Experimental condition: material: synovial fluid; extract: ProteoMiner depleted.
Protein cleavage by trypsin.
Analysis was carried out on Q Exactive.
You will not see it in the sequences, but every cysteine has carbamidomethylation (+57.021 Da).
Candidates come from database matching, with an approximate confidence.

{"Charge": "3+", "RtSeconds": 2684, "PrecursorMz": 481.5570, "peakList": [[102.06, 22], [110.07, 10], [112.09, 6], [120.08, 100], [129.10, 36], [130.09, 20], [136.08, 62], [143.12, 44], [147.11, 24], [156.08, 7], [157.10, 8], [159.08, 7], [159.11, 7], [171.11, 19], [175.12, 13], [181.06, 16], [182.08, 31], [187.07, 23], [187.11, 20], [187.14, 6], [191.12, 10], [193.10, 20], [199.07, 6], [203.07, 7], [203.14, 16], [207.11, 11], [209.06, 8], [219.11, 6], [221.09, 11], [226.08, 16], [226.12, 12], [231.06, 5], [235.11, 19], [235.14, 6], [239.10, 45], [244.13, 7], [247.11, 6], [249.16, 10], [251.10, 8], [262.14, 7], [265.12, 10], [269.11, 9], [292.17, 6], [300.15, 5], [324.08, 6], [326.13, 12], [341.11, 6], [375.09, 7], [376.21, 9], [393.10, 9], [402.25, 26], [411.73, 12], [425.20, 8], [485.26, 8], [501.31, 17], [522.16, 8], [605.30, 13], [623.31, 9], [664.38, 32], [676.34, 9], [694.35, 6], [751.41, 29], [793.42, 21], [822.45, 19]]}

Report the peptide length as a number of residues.
The peptide has 12 residues.

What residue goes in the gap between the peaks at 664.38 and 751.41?
With a residue mass of 87.03, serine (S) matches the gap of 87.03.

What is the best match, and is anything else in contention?
ENDDFASFRVDK
Conf.: 0.99

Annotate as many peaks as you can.
147.11: y1+ | 262.14: y2+ | 664.38: y5+ | 751.41: y6+ | 376.21: y6++ | 822.45: y7+ | 411.73: y7++ | 485.26: y8++ | 129.10: y1-H2O+ | 130.09: y1-NH3+ | 244.13: y2-H2O+ | 226.08: b2-H2O+ | 341.11: b3-H2O+ | 102.06: a1+ | 112.09: Imm-R-NH3 | 120.08: Imm-F

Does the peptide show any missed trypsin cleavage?
Missed sites: 1, after R9.

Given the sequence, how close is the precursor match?
Theoretical m/z 481.5564; mass error +1.2 ppm.

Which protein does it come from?
Histidine-rich glycoprotein (hrg, A0A915VF08), residues 171 to 182.

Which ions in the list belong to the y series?
y1, y2, y5, y6, y7 and y8.